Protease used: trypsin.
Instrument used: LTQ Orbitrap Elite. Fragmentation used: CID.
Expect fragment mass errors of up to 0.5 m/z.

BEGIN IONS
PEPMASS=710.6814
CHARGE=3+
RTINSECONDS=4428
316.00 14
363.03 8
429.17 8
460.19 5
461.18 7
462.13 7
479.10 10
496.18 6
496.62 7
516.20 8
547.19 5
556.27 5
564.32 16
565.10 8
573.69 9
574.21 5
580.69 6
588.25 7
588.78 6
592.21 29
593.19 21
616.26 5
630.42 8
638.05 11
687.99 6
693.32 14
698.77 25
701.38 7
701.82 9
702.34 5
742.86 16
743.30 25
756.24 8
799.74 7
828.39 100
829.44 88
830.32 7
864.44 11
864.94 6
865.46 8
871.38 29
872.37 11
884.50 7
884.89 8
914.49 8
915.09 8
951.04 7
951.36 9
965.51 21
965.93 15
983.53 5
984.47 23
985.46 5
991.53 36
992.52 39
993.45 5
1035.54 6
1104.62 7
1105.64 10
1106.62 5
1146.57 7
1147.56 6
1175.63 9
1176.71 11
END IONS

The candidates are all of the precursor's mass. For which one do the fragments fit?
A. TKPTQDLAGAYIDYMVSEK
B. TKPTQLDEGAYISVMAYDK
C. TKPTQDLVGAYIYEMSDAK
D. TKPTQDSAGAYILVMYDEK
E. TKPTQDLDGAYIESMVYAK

Option A. Match counts for b and y ions: 17 for A, 5 for B, 5 for C, 5 for D and 7 for E.

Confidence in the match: very high, 99%
Ions assigned: 992.52 (b18^2) | 871.38 (y7) | 984.47 (y8) | 965.51 (b10-H2O) | 872.37 (y7 iso1) | 951.36 (y17^2) | 573.69 (b11^2) | 630.42 (b12^2) | 363.03 (y3) | 756.24 (y6) | 1146.57 (b11) | 462.13 (y4) | 687.99 (b13^2) | 556.27 (b5) | 983.53 (b10) | 985.46 (y8 iso1)